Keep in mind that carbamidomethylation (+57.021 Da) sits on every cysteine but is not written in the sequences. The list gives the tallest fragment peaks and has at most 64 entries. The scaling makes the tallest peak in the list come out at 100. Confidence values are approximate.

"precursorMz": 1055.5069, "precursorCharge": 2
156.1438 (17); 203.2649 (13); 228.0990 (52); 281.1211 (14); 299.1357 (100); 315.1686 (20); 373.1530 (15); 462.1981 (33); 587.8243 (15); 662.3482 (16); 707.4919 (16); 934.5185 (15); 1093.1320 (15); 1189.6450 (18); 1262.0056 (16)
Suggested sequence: [+42.0106]-GAGAYICGEETALIESIEGK [40%]
Measured neutral mass: 2108.999 Da
Explained peaks:
662.3482 y6
1189.6450 y11
228.0990 b3
299.1357 b4
462.1981 b5
315.1686 y3-H2O
281.1211 b4-H2O

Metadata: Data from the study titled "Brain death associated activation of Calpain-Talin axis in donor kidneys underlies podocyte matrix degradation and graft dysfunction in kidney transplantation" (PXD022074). The sample was obtained from Homo sapiens. Enzyme used for proteolysis: trypsin. Instrument of acquisition: Q Exactive HF.